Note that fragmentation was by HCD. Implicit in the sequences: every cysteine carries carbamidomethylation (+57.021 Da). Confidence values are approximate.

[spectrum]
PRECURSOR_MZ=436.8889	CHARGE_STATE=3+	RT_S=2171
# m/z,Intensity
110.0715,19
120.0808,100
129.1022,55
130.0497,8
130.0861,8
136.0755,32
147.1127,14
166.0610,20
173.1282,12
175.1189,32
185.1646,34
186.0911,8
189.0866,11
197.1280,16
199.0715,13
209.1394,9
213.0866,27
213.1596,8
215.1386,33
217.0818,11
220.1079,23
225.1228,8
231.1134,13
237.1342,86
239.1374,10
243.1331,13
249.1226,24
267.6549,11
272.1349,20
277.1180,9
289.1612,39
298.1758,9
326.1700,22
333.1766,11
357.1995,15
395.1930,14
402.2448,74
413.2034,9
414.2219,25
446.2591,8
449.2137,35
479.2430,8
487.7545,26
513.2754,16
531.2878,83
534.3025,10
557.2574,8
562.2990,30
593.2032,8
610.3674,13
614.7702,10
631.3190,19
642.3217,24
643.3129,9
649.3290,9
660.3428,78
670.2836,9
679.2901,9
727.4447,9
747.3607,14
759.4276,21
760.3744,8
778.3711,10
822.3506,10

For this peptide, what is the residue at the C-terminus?
Arginine, i.e. R.

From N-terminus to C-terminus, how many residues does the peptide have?
Residue count: 11.

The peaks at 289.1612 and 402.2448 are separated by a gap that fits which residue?
The step is 113.0836; leucine or isoleucine (L/I) has residue mass 113.0841 and matches it.

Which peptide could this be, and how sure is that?
VHPDISEELNR 0.99

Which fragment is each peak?
237.1342 b2 | 531.2878 y4 | 402.2448 y3 | 289.1612 y2 | 449.2137 b4 | 215.1386 internal EL-CO | 175.1189 y1 | 562.2990 b5 | 213.0866 internal PD | 642.3217 y5-H2O | 326.1700 internal PDI | 272.1349 y2-NH3 | 110.0715 Imm-H | 631.3190 b6-H2O | 513.2754 y4-H2O | 747.3607 y6 | 199.0715 internal SE-H2O | 243.1331 internal EL | 217.0818 internal SE | 189.0866 internal SE-CO | 778.3711 b7 | 534.3025 a5 | 209.1394 a2 | 649.3290 b6 | 413.2034 internal PDIS | 225.1228 internal EL-H2O